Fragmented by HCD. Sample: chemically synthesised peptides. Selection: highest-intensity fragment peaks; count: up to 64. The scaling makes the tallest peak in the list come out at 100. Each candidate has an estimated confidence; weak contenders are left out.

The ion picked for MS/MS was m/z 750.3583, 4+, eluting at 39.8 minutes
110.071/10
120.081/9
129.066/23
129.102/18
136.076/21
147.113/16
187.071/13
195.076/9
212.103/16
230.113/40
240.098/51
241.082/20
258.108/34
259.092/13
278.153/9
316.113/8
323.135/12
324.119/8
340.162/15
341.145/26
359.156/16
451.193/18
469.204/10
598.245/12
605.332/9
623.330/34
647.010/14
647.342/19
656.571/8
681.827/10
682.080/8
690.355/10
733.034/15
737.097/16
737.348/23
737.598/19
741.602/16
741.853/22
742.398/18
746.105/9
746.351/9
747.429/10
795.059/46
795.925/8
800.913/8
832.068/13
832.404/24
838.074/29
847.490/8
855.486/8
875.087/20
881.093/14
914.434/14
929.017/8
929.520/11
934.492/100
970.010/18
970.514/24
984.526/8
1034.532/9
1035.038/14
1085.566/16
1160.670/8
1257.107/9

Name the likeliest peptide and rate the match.
EQTQEGEEEAPGLKC(+57.02)QVTELHDVLMK
Match confidence: high
Lower-ranked matches: none in contention

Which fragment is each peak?
y1 147.113; y2 278.153; y5 605.332; y6 742.398; y8 984.526; y9 1085.566; y13²⁺ 800.913; y16²⁺ 934.492; y16³⁺ 623.330; y17²⁺ 970.010; y17³⁺ 647.010; y18²⁺ 1034.532; y19³⁺ 733.034; y21³⁺ 795.059; y22³⁺ 838.074; y24³⁺ 914.434; b2 258.108; b3 359.156; y1-H2O 129.102; b2-H2O 240.098; b2-NH3 241.082; b3-H2O 341.145; b4-H2O 469.204; b5-H2O 598.245; a2 230.113; prec-NH3⁴⁺ 746.105; internal EG 187.071; internal EE 259.092; internal EGE 316.113; imm H 110.071; y17³⁺ M+1 647.342; prec-NH3⁴⁺ M+1 746.351; y17²⁺ M+1 970.514; y18²⁺ M+1 1035.038